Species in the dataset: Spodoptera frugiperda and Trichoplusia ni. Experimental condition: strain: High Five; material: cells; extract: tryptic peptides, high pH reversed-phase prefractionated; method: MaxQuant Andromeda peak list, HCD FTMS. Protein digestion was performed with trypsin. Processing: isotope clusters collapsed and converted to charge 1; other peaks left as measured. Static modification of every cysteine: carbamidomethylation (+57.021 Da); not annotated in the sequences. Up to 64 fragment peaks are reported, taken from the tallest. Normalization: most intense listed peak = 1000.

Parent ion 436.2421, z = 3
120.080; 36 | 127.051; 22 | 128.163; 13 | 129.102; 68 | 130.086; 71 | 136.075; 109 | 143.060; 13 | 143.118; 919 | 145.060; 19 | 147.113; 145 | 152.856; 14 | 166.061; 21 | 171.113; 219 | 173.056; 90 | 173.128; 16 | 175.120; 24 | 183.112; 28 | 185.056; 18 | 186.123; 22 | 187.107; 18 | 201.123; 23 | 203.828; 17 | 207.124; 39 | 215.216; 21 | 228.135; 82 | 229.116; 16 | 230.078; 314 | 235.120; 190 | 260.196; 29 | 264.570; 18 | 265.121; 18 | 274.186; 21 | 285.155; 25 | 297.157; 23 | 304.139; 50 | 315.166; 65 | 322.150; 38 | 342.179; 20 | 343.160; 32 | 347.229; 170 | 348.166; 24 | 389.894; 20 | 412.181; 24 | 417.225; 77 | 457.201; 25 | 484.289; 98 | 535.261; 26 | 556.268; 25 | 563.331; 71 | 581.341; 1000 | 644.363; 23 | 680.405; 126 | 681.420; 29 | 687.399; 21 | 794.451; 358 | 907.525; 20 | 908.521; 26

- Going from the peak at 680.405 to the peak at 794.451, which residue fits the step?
  With a residue mass of 114.043, asparagine (N) matches the gap of 114.046.

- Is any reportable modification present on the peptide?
  No reportable modification.

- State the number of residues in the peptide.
  13 residues in total.

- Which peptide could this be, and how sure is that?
  AVDGGLNVPHSIK
Conf.: almost certain

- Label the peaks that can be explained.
  129.102: y1-H2O
130.086: y1-NH3
143.118: a2
145.060: int(DG-CO)
147.113: y1
171.113: b2
173.056: int(DG)
173.128: int(SI-CO)
183.112: int(SI-H2O)
201.123: int(SI)
207.124: int(PH-CO)
228.135: int(LN)
230.078: int(DGG)
235.120: int(PH)
260.196: y2
285.155: int(GLN)
304.139: int(PHS-H2O)
315.166: a4
322.150: int(PHS)
342.179: int(GGLN)
343.160: b4
347.229: y3
484.289: y4
563.331: y5-H2O
581.341: y5
680.405: y6
794.451: y7
907.525: y8